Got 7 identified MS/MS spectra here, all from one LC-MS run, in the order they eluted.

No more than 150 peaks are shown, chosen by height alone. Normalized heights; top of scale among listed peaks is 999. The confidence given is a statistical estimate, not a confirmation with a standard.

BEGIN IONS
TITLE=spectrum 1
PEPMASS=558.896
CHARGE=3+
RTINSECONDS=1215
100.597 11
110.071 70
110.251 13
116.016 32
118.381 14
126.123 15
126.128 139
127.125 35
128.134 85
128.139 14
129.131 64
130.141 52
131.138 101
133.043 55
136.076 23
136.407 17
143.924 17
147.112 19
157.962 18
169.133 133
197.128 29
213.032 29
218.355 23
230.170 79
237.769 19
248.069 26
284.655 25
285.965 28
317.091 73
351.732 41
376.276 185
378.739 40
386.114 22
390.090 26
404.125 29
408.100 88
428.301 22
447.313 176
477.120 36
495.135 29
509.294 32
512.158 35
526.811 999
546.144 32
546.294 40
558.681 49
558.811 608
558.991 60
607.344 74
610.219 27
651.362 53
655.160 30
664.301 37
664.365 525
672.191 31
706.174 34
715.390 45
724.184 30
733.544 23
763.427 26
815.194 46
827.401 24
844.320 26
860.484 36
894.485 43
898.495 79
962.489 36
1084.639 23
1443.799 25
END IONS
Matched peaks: y1 at 376.276, y2 at 447.313, y3 at 607.344, y4 at 664.365, y5 at 763.427, y6 at 860.484, b2 at 248.069, b3 at 408.100, b4 at 495.135, b5 at 655.160, b6 at 815.194, b3-18 at 390.090, b4-18 at 477.120, immonium C(cam) at 133.043, cleaved tag at 230.170, reporter at 126.123, reporter at 126.128, reporter at 127.125, reporter at 128.134, reporter at 128.139, reporter at 129.131, reporter at 130.141, reporter at 131.138
Potential peptides:
  SC(cam)C(cam)SC(cam)C(cam)PVGC(cam)AK(tmt) - 0.99
Mods: carbamidomethylation on C2, carbamidomethylation on C3, carbamidomethylation on C5, carbamidomethylation on C6, carbamidomethylation on C10 and a TMT 6/10/11-plex tag on K12
Elemental formula: C60[13C]4H108N19[15N]O22S5
Neutral mass: 1673.666 Da

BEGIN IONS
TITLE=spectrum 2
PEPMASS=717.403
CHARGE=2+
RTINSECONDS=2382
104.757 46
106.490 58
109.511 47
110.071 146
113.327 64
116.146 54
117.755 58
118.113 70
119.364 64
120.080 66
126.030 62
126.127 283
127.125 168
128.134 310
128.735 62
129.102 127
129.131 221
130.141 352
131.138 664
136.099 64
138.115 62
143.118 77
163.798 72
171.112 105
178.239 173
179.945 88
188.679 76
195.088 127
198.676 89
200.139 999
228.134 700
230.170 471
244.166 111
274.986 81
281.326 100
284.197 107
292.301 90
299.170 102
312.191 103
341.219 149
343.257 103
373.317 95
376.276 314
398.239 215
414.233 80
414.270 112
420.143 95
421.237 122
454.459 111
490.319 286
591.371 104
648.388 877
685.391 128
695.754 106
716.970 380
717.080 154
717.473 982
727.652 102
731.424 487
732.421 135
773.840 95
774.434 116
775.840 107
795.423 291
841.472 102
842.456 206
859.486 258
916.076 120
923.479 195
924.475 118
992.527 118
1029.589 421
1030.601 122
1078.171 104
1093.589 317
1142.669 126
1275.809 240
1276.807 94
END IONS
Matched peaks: y1 at 376.276, y2 at 490.319, y3 at 591.371, y4 at 648.388, y5 at 795.423, y6 at 923.479, y8 at 1093.589, b2 at 228.134, b3 at 341.219, b4 at 398.239, y5-64 at 731.424, y6-64 at 859.486, y8-64 at 1029.589, y9-64 at 1142.669, a2 at 200.139, internal IG-28 at 143.118, internal IG at 171.112, internal IIG at 284.197, internal GLQ at 299.170, cleaved tag at 230.170, reporter at 126.127, reporter at 127.125, reporter at 128.134, reporter at 129.131, reporter at 130.141, reporter at 131.138, y5-64 iso1 at 732.421, y6 iso1 at 924.475, y8-64 iso1 at 1030.601
Potential peptides:
  NIIGLQM(ox)GTNK(tmt) - 0.99
Mods: oxidation on M7 and a TMT 6/10/11-plex tag on K11
Elemental formula: C58[13C]4H109N16[15N]O19S
Protein: Calponin (CNN1, A0ABI7ZW27)
Neutral mass: 1432.791 Da

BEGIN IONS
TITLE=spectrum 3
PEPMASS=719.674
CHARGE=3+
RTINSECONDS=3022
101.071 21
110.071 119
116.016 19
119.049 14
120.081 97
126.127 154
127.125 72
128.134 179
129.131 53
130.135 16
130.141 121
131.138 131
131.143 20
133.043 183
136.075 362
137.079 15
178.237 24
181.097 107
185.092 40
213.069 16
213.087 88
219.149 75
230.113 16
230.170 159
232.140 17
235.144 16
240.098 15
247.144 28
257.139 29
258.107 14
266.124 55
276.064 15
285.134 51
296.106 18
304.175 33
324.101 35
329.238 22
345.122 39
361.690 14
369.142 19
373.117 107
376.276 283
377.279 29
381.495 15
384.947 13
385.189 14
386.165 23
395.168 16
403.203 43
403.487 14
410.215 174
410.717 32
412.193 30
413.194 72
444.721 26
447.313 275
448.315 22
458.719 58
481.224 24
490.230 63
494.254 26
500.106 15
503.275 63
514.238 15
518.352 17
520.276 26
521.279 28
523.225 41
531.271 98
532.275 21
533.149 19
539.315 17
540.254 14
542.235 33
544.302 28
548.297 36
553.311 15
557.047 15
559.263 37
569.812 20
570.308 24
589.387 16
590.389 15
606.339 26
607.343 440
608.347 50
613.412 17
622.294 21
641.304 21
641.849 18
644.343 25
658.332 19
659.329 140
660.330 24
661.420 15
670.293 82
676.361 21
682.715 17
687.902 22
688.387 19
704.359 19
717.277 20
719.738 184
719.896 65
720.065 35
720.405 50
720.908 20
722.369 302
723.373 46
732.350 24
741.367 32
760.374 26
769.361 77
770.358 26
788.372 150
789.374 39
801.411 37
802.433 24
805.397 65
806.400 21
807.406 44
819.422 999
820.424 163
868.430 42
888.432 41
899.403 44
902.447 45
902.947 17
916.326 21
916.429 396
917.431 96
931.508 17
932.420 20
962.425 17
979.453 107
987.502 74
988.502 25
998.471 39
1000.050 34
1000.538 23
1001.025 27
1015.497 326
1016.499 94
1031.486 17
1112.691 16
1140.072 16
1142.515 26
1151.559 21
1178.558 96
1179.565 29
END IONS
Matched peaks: y1 at 376.276, y2 at 447.313, y3 at 607.343, y3^2+ at 304.175, y4 at 722.369, y4^2+ at 361.690, y5 at 819.422, y5^2+ at 410.215, y6 at 979.453, y6^2+ at 490.230, y7 at 1142.515, b2 at 247.144, b4 at 531.271, b5 at 659.329, b6 at 788.372, b7 at 916.429, b7^2+ at 458.719, b8 at 1015.497, b9 at 1178.558, y4-18 at 704.359, y5-18 at 801.411, y6-17 at 962.425, y6-18^2+ at 481.224, b7-17 at 899.403, b8-17 at 998.471, a2 at 219.149, a4 at 503.275, a6 at 760.374, a7 at 888.432, a8 at 987.502, internal PD-28 at 185.092, internal PD at 213.087, internal QE-28 at 230.113, internal QE-18 at 240.098, internal FH-28 at 257.139, internal QE at 258.107, internal HQ at 266.124, internal DC(cam) at 276.064, internal FH at 285.134, internal YC(cam)-28 at 296.106, internal YC(cam) at 324.101, internal C(cam)PD at 373.117, internal QEQ at 386.165, internal HQE at 395.168, internal FHQ at 413.194, internal HQEQ at 523.225, internal C(cam)PDC(cam) at 533.149, internal FHQE at 542.235, immonium Q at 101.071, immonium H at 110.071, immonium F at 120.081, immonium C(cam) at 133.043, immonium Y at 136.075, cleaved tag at 230.170, reporter at 126.127, reporter at 127.125, reporter at 128.134, reporter at 129.131, reporter at 130.135, reporter at 130.141, reporter at 131.138, reporter at 131.143, immonium Y iso1 at 137.079, y1 iso1 at 377.279, y5^2+ iso1 at 410.717, y2 iso1 at 448.315, b4 iso1 at 532.275, y3 iso1 at 608.347, b5 iso1 at 660.330, y4 iso1 at 723.373, b6 iso1 at 789.374, y5 iso1 at 820.424, b7 iso1 at 917.431, a8 iso1 at 988.502, b8 iso1 at 1016.499, b9 iso1 at 1179.565
Potential peptides:
  FVFHQEQVYC(cam)PDC(cam)AK(tmt) - 0.99
Mods: carbamidomethylation on C10, carbamidomethylation on C13 and a TMT 6/10/11-plex tag on K15
Elemental formula: C94[13C]4H142N23[15N]O27S2
Protein: LIM zinc-binding domain-containing protein (FHL1, A0ABI7WN21)
Neutral mass: 2156.000 Da

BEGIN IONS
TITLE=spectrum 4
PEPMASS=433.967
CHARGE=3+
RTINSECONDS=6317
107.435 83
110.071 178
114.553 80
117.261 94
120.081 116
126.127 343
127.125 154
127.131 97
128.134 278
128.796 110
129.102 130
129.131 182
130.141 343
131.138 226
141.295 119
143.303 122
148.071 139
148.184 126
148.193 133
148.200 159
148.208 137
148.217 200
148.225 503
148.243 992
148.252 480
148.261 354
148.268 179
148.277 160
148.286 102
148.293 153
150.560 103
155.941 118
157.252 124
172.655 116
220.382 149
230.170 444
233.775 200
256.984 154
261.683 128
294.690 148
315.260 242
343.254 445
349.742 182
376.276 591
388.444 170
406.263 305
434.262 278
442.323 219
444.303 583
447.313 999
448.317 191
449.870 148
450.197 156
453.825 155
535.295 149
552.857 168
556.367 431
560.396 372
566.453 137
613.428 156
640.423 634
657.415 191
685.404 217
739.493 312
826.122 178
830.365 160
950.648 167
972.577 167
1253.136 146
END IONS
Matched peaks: y1 at 376.276, y2 at 447.313, y3 at 560.396, b1 at 343.254, b2 at 444.303, b4 at 640.423, b5 at 739.493, a1 at 315.260, cleaved tag at 230.170, reporter at 126.127, reporter at 127.125, reporter at 127.131, reporter at 128.134, reporter at 129.131, reporter at 130.141, reporter at 131.138, y2 iso1 at 448.317
Potential peptides:
  (tmt)-LTPVVLAK(tmt) picked at isotope +1 - 0.99
Mods: a TMT 6/10/11-plex tag on the N-terminus and a TMT 6/10/11-plex tag on K8
Elemental formula: C56[13C]8H113N11[15N]2O14
Protein: Dynactin subunit 2 (DCTN2, A0ABI7YXV2)
Neutral mass: 1298.879 Da (M+1 peak)

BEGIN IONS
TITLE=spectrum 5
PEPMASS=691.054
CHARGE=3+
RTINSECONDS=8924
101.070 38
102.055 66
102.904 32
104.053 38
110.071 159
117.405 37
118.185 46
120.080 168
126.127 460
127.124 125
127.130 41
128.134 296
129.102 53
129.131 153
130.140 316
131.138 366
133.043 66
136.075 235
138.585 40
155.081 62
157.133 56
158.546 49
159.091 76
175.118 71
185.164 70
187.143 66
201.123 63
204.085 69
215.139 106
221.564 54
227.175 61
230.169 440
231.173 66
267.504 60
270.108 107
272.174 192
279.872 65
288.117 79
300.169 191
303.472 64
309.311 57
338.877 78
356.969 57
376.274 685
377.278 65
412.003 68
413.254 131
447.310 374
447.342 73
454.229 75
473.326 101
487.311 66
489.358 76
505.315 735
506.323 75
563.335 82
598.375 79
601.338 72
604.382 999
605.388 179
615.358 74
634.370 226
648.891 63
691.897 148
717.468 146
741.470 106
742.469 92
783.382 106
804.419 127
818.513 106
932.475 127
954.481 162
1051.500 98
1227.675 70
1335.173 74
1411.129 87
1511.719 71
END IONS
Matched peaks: y1 at 376.274, y2 at 505.315, y3 at 604.382, y4 at 717.468, y5 at 818.513, b2 at 300.169, b3 at 413.254, b8 at 954.481, b6-17 at 783.382, a2 at 272.174, internal PG at 155.081, internal TI-28 at 187.143, internal TI at 215.139, internal LL at 227.175, internal ADT-18 at 270.108, internal ADT at 288.117, internal PGLAD at 454.229, immonium E at 102.055, immonium C(cam) at 133.043, immonium W at 159.091, cleaved tag at 230.169, reporter at 126.127, reporter at 127.124, reporter at 127.130, reporter at 128.134, reporter at 129.131, reporter at 130.140, reporter at 131.138, cleaved tag iso1 at 231.173, y1 iso1 at 377.278, y2 iso1 at 506.323, y3 iso1 at 605.388
Potential peptides:
  WLLLC(cam)NPGLADTIVEK(tmt) - 0.99
Mods: carbamidomethylation on C5 and a TMT 6/10/11-plex tag on K16
Elemental formula: C92[13C]4H156N21[15N]O26S
Protein: Alpha-1,4 glucan phosphorylase (PYGL, A0ABI7VWS2)
Neutral mass: 2070.140 Da

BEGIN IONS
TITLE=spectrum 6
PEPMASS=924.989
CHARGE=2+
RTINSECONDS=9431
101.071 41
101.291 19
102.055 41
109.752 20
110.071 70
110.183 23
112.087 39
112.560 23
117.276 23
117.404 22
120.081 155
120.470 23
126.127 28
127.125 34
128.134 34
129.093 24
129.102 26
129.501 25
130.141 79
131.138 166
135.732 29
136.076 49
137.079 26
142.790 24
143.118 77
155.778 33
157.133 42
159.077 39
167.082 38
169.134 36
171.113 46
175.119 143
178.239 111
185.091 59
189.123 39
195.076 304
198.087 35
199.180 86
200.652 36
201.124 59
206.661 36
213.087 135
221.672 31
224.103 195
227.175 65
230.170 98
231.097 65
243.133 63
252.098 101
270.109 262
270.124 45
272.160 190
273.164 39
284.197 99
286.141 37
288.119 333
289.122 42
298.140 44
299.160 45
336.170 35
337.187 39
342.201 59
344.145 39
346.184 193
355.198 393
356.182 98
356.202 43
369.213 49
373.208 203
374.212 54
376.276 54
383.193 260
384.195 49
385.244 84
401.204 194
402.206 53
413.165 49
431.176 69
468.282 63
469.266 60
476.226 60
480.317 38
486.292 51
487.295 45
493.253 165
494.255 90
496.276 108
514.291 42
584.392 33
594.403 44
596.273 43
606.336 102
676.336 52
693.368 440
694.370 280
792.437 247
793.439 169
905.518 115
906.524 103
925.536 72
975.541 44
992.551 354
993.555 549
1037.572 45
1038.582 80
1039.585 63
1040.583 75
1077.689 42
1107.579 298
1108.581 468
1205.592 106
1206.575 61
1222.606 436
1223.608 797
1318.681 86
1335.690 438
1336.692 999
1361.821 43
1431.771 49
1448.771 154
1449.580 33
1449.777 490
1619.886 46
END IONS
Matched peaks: y1 at 175.119, y3 at 346.184, y4 at 493.253, y5 at 606.336, y6 at 693.368, y7 at 792.437, y8 at 905.518, y9 at 992.551, y10 at 1107.579, y11 at 1222.606, y12 at 1335.690, y13 at 1448.771, b2 at 231.097, b3 at 288.119, b4 at 401.204, b5 at 514.291, y4-17 at 476.226, y6-17 at 676.336, b2-18 at 213.087, b3-18 at 270.109, b4-18 at 383.193, b5-18 at 496.276, a1 at 102.055, a4 at 373.208, a5 at 486.292, internal TGL at 272.160, internal GLL at 284.197, internal LLD at 342.201, internal LDD at 344.145, internal TGLL at 385.244, internal LDDS at 431.176, immonium R-17 at 112.087, immonium F at 120.081, reporter at 126.127, reporter at 127.125, reporter at 128.134, reporter at 130.141, reporter at 131.138, internal TGL iso1 at 273.164, b3 iso1 at 289.122, a4 iso1 at 374.212, b4-18 iso1 at 384.195, b4 iso1 at 402.206, y4 iso1 at 494.255, y6 iso1 at 694.370, y7 iso1 at 793.439, y8 iso1 at 906.524
Potential peptides:
  ETGLLLDDSLVSLFGNR - 0.99
Mods: none
Elemental formula: C81H133N21O28
Protein: Peroxiredoxin-5 (A0ABI7YRC6)
Neutral mass: 1847.963 Da

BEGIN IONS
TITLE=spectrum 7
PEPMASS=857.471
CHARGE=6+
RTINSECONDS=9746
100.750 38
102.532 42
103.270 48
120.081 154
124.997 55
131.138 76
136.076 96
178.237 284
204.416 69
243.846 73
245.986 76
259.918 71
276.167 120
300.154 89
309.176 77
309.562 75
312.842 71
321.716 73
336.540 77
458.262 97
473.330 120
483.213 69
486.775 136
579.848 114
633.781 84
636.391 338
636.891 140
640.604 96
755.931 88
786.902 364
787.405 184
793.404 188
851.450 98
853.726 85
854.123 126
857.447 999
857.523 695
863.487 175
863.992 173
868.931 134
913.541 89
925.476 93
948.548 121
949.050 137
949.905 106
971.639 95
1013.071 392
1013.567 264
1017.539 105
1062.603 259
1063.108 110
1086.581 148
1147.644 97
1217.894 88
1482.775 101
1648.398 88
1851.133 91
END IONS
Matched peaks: y2 at 473.330, y12^2+ at 786.902, y17^2+ at 1086.581, b6^2+ at 579.848, b7^2+ at 636.391, b11^2+ at 863.487, b13^2+ at 948.548, b14^2+ at 1013.071, b15^2+ at 1062.603, b17^2+ at 1147.644, internal VAE at 300.154, immonium F at 120.081, immonium Y at 136.076, reporter at 131.138, b7^2+ iso1 at 636.891, y12^2+ iso1 at 787.405, b11^2+ iso1 at 863.992, b13^2+ iso1 at 949.050, b14^2+ iso1 at 1013.567, b15^2+ iso1 at 1063.108
Potential peptides:
  (tmt)-QLESNK(tmt)IPELDVAEVVAPFMANIPLLLYPQDGPHNEPQPK(tmt) picked at isotope +1 - 0.90
Mods: a TMT 6/10/11-plex tag on the N-terminus, a TMT 6/10/11-plex tag on K6 and a TMT 6/10/11-plex tag on K40
Elemental formula: C226[13C]12H376N53[15N]3O67S
Protein: Prosaposin (PSAP, A0ABI7YHN0)
Neutral mass: 5138.782 Da (M+1 peak)

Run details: The sample derives from Felis catus. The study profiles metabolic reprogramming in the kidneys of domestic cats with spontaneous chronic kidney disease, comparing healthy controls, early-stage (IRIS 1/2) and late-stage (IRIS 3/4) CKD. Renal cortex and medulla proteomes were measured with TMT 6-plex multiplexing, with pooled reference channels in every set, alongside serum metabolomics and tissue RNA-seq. Tissue bead-beaten in RIPA, spiked with beta-lactoglobulin, reduced, alkylated, acetone precipitated, trypsin/Lys-C digested, TMT 6-plex labelled, pooled, RP and SCX cleaned; nanoLC-MS/MS on Orbitrap Fusion Lumos, three injections per TMT set. Experimental condition: material: kidney medulla. Digestion protease: trypsin. The mass spectrometer used for acquisition was Orbitrap Fusion Lumos.